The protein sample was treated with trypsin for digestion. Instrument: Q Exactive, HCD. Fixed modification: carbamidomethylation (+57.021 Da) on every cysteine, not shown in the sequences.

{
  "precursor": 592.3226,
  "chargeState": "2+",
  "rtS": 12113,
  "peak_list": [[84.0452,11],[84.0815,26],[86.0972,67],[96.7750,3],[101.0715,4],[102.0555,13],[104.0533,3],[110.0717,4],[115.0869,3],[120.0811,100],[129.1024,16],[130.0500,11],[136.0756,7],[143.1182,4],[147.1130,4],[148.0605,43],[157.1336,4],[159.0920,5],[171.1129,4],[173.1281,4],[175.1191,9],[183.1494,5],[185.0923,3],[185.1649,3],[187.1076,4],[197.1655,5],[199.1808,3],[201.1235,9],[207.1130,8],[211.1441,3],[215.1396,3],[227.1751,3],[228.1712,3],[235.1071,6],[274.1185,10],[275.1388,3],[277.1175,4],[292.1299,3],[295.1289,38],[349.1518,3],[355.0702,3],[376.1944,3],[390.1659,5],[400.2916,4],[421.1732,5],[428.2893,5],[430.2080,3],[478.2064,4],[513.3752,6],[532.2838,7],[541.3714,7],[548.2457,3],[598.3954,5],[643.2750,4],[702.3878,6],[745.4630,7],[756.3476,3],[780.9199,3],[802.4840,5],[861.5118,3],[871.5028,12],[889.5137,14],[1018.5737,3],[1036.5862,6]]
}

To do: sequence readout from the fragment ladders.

The precursor is at m/z 592.3226, its charge is 2+, and its neutral mass is 1182.631 Da.

y series, read from the C-terminus, starting from water plus a proton (19.018):
y1 148.0605: +129.0427 = E
y2 295.1289: +147.0684 = F
y(n) 643.2750: +348.1461 = a stretch of undetermined residues
Going from the last y ion to the whole peptide (MH+): 540.36 = a stretch of undetermined residues

From a start of one proton (1.007), the b ions read from the N-terminal end:
b2 228.1712: +227.1639 = tentatively K + V, order unknown
b4 428.2893: +200.1181 = tentatively L/I + S, or T + V, order unknown
b5 541.3714: +113.0821 = L/I
b6 598.3954: +57.0240 = G
b7 745.4630: +147.0676 = F
b8 802.4840: +57.0210 = G
b9 889.5137: +87.0297 = S
b10 1036.5862: +147.0725 = F
MH+ - H2O - last b ion: 129.04 = E

Result: {227.1639}{200.1181}LGFGSFE, incomplete where a mass is shown. L is written for L/I.

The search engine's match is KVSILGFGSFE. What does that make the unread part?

Gap 227.1639 -> KV (227.163)
Gap 200.1181 -> SI (200.116)
Whole peptide: calculated 1182.628 Da, measured 1182.631.

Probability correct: 99%
Interpreted peaks:
84.0452  immonium E-H2O
84.0815  immonium K-NH3
86.0972  immonium L/I
102.0555  immonium E
120.0811  immonium F
130.0500  y(1)-H2O+
143.1182  int. LG-CO
148.0605  y(1)+
171.1129  int. LG
173.1281  int. SI-CO
187.1076  int. VS
199.1808  int. IL-CO
201.1235  int. SI
207.1130  int. SF-CO
211.1441  b(2)-NH3+
227.1751  int. IL
228.1712  b(2)+
235.1071  int. SF
274.1185  int. FGS-H2O
277.1175  y(2)-H2O+
292.1299  int. FGS
295.1289  y(2)+
349.1518  int. GFGS
400.2916  a(4)+
421.1732  y(4)-H2O+
428.2893  b(4)+
513.3752  a(5)+
541.3714  b(5)+
598.3954  b(6)+
643.2750  y(6)+
745.4630  b(7)+
802.4840  b(8)+
871.5028  b(9)-H2O+
889.5137  b(9)+
1018.5737  b(10)-H2O+
1036.5862  b(10)+